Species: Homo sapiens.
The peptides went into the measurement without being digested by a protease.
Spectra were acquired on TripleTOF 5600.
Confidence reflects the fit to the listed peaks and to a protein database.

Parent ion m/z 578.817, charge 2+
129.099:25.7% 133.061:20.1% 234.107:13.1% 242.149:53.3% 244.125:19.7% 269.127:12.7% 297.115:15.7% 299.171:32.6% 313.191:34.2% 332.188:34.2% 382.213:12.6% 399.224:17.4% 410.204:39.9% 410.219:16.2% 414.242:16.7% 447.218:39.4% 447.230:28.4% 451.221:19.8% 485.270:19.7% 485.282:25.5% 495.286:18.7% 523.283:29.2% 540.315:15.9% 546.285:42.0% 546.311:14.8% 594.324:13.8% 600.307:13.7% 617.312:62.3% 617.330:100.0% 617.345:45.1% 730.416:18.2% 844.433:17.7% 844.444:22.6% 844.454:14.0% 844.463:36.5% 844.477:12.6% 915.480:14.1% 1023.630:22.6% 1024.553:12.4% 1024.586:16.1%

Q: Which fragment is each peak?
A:
y6: 617.330
b3: 242.149
y5: 546.285
b5-NH3: 410.204
y4: 447.218
y3: 332.188
b4: 313.191
LAN internal: 299.171
b6-NH3: 523.283
y1: 133.061
DK internal: 244.125
y7: 730.416
IAVD internal: 399.224
AVDK internal: 414.242
b11: 1024.586
b6: 540.315
y9: 915.480
y8: 844.454
b7-NH3: 594.324
y6-NH3: 600.307

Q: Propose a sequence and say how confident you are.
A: GALANIAVDKAN [0.99]

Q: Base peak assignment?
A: For m/z 617.330, the assignment is y6: the last 6 residues (AVDKAN), charge 1+.